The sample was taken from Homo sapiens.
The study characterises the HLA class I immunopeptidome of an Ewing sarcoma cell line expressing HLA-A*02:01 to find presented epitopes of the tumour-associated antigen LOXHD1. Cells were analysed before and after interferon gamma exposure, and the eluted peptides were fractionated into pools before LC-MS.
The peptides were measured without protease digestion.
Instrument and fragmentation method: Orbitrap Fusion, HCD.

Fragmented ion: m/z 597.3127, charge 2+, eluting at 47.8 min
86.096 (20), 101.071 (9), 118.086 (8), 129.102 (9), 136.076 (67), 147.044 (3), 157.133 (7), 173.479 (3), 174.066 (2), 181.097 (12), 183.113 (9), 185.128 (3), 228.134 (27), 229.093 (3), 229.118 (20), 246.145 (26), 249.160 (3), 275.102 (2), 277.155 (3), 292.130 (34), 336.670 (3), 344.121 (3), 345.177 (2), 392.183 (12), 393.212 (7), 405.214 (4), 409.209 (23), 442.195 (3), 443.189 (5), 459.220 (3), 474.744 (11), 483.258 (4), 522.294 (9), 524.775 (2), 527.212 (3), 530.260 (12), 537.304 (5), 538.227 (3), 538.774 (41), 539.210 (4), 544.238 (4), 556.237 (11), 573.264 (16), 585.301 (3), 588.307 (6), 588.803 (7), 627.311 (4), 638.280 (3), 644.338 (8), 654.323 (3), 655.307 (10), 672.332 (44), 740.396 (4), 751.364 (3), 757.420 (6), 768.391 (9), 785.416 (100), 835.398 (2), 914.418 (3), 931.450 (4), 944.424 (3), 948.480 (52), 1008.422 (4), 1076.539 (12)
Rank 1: KTDNNVIYQV (prob. 99%)
PTMs: none
Molecular formula: C52H84N14O18
Calculated monoisotopic mass: 1192.6088 Da
Bond coverage: 7 of 9
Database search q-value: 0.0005
From protein: Centromere-associated protein E (CENPE, Q02224)
Position in protein: 32-41
Protein's organism: Homo sapiens
Order taken from the database: K1-D3
Fragment assignments: 86.096 -> imm. L/I, 101.071 -> imm. Q, 118.086 -> y1, 136.076 -> imm. Y, 228.134 -> y2-H2O, 229.093 -> NN internal, 229.118 -> y2-NH3, 246.145 -> y2, 249.160 -> IY-CO internal, 277.155 -> IY internal, 292.130 -> YQ internal, 336.670 -> b6++, 344.121 -> DNN internal, 345.177 -> b3, 392.183 -> y3-NH3, 393.212 -> b7++, 405.214 -> IYQ internal, 409.209 -> y3, 442.195 -> b4-NH3, 443.189 -> DNNV internal, 459.220 -> b4, 474.744 -> b8++, 522.294 -> y4, 530.260 -> b9-NH3++, 538.774 -> b9++, 556.237 -> b5-NH3, 573.264 -> b5, 588.307 -> parent-H2O++, 588.803 -> parent-NH3++, 644.338 -> a6, 654.323 -> b6-H2O, 655.307 -> b6-NH3, 672.332 -> b6, 757.420 -> a7, 768.391 -> b7-NH3, 785.416 -> b7, 931.450 -> b8-NH3, 948.480 -> b8, 1076.539 -> b9